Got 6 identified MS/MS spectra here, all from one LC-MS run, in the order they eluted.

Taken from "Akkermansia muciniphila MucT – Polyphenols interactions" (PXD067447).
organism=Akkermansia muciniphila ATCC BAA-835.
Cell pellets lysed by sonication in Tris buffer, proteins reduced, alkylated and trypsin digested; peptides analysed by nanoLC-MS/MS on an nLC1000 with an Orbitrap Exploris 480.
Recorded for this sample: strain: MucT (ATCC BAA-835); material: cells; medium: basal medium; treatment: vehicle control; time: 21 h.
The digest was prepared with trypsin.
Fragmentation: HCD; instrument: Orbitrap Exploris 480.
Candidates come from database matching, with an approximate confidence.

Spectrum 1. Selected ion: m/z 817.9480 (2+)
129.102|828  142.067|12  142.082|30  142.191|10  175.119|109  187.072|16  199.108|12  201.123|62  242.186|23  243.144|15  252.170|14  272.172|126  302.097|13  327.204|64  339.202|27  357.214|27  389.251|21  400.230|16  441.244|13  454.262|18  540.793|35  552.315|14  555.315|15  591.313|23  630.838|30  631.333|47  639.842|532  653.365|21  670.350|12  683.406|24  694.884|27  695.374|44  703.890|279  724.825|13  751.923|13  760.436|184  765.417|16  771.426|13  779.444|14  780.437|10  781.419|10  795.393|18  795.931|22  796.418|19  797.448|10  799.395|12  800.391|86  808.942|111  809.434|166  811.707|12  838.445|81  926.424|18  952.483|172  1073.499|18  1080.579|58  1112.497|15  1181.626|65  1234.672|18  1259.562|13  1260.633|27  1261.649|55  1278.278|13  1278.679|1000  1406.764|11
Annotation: y1 175.119; internal-PT 199.108; a2 201.123; internal-LK 242.186; internal-KN 243.144; internal-KPT 327.204; b3-H2O 339.202; b3 357.214; y3 389.251; internal-PTKN 441.244; b4 454.262; y9++ 540.793; y4 552.315; b5 555.315; y10++ 591.313; y11-H2O++ 630.838; y11-NH3++ 631.333; y11++ 639.842; y5 653.365; b6 683.406; y12-H2O++ 694.884; y12-NH3++ 695.374; y12++ 703.890; y13-NH3++ 751.923; y13++ 760.436; b7-H2O 779.444; b7-NH3 780.437; y6 781.419; b7 797.448; prec-H2O++ 808.942; prec-NH3++ 809.434; y7 838.445; y8 952.483; y9 1080.579; y10 1181.626; y11-NH3 1261.649; y11 1278.679; y12 1406.764
Interpretation: DLKPTKNGQTYTIR [near certain]

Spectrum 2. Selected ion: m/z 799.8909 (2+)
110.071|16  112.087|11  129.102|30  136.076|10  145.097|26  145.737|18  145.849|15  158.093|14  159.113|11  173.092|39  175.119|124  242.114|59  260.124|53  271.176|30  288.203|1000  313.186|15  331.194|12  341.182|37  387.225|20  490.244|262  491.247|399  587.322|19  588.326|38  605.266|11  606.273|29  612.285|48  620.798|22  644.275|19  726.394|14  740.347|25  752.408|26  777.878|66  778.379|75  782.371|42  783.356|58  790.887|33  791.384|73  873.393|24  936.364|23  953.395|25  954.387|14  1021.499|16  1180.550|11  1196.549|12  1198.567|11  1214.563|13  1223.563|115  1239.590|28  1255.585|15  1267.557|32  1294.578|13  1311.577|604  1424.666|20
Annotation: imm R-NH3 112.087; imm Y 136.076; a2 145.097; y1-NH3 158.093; b2 173.092; y1 175.119; b3-H2O 242.114; b3 260.124; y2-NH3 271.176; y2 288.203; b4-H2O 341.182; y10-NH3++ 612.285; y10++ 620.798; b7 726.394; prec-H2O++ 790.887; prec-NH3++ 791.384; y7 873.393; b11 1196.549; y10-NH3 1223.563; b12 1311.577; b13 1424.666
Interpretation: TASVPNRGCYFDLR [near certain]

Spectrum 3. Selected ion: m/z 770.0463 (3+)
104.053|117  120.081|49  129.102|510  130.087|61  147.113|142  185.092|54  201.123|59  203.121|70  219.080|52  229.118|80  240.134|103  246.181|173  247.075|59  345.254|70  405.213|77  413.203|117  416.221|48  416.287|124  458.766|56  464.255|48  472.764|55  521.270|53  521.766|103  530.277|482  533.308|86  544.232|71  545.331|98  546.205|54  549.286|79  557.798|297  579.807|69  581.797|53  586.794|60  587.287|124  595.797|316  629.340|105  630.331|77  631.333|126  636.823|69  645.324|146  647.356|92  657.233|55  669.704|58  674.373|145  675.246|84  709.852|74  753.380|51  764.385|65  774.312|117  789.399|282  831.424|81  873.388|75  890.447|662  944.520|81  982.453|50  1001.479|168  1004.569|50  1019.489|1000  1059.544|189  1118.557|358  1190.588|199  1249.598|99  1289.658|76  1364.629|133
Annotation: imm M 104.053; imm F 120.081; y1-H2O 129.102; y1-NH3 130.087; y1 147.113; internal-PS 185.092; internal-SL 201.123; internal-DM-CO 219.080; internal-LD 229.118; b2-H2O 240.134; y2 246.181; internal-DM 247.075; y3 345.254; b3 405.213; internal-PSLD 413.203; b7++ 416.221; y4 416.287; b8-NH3++ 464.255; b8++ 472.764; b9-H2O++ 521.270; b9-NH3++ 521.766; b9++ 530.277; b4 533.308; y5 545.331; b10-H2O++ 586.794; b10-NH3++ 587.287; b10++ 595.797; b5-H2O 629.340; b5-NH3 630.331; b11-NH3++ 636.823; b5 647.356; y6 674.373; b12++ 709.852; y7 789.399; y8 890.447; b8 944.520; b17++ 982.453; y9-H2O 1001.479; y9 1019.489; b9 1059.544; y10 1118.557; b10 1190.588; y11 1249.598; b11 1289.658; y12 1364.629
Interpretation: KEFKNPSLDMVETDEEAVVK [very likely]

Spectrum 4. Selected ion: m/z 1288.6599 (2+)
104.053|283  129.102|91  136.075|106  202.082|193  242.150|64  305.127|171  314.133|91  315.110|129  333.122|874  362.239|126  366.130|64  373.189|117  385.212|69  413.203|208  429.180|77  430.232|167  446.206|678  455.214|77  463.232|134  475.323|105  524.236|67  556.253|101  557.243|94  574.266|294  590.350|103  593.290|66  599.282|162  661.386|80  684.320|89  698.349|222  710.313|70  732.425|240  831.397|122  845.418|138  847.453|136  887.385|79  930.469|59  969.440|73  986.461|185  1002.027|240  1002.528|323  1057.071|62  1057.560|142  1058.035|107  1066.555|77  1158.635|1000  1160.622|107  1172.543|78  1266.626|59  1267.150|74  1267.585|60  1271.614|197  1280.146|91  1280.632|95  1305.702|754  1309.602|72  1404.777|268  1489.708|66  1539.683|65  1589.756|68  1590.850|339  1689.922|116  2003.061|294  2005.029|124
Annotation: imm M 104.053; y1-H2O 129.102; b2 202.082; internal-LQ 242.150; a3 305.127; internal-PSE 314.133; b3-H2O 315.110; b3 333.122; y3 362.239; internal-MLQ 373.189; internal-PSEV 413.203; b4-NH3 429.180; b4 446.206; y4 475.323; b5-H2O 556.253; b5-NH3 557.243; b5 574.266; y5 590.350; internal-PSEVW 599.282; y6 661.386; internal-PSEVWV 698.349; y7 732.425; y8 847.453; b8 887.385; b9-NH3 969.440; b9 986.461; y18++ 1002.027; y18++ iso1 1002.528; y11 1158.635; b10 1172.543; b11 1271.614; prec-NH3++ 1280.146; y12 1305.702; y13 1404.777; y14 1590.850; y15 1689.922; y18 2003.061
Interpretation: NSMLQPSEVWVFPTLDAADISKK [near certain]

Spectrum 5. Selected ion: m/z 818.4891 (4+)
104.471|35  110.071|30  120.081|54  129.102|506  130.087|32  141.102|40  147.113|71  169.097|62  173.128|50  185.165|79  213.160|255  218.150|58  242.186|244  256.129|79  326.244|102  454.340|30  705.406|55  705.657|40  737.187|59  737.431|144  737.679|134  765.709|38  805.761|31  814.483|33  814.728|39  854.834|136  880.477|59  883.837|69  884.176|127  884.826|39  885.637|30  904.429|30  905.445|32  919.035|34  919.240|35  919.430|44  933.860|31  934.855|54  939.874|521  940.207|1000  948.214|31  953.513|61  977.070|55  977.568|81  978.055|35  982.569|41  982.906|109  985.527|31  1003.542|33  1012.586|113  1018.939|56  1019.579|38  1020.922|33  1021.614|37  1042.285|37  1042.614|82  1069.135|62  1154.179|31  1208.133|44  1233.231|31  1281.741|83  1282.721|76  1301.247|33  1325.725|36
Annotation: y1-H2O 129.102; y1-NH3 130.087; y1 147.113; a2 185.165; b2 213.160; y2 218.150; internal-PAS 256.129; b3 326.244; b4 454.340; y26+++ 854.834; y27+++ 883.837; y27+++ iso1 884.176; y29+++ 939.874; y29+++ iso1 940.207; y19++ 977.070; y19++ iso1 977.568; y30+++ 982.569; y30+++ iso1 982.906; y20++ 1012.586; b11 1021.614; b32+++ 1042.285; b32+++ iso1 1042.614; y21++ 1069.135; y23++ 1154.179; y25++ 1233.231; y26++ 1281.741
Interpretation: VLLKPASPGTGLIAGNTIRAVLEAAGVRDIVAK [very likely]

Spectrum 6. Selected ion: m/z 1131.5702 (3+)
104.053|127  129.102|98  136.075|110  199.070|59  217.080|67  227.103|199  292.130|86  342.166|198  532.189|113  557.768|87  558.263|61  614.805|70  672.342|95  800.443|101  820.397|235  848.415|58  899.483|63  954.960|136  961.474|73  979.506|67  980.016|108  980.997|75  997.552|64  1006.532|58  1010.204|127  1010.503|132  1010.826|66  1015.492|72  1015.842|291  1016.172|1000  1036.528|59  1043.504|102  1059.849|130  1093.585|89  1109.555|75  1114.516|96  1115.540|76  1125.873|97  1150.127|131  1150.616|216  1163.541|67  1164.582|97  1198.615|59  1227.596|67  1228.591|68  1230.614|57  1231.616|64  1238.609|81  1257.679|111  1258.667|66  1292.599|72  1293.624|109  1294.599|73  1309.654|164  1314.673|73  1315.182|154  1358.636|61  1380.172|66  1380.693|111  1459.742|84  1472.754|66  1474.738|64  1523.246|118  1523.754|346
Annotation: imm M 104.053; y1-H2O 129.102; b11++ 557.768; y18++ 961.474; a10 1015.492; b10 1043.504; y10 1109.555; b11 1114.516; prec-NH3+++ 1125.873; b12 1227.596; b12 iso1 1228.591; y23-NH3++ 1231.616; y11 1238.609; y12-NH3 1292.599; y12 1309.654; b13 1358.636; y28-H2O++ 1472.754
Interpretation: MEAVRQGAAEALMLNDLGNVAECTGDNIFIVK [very likely]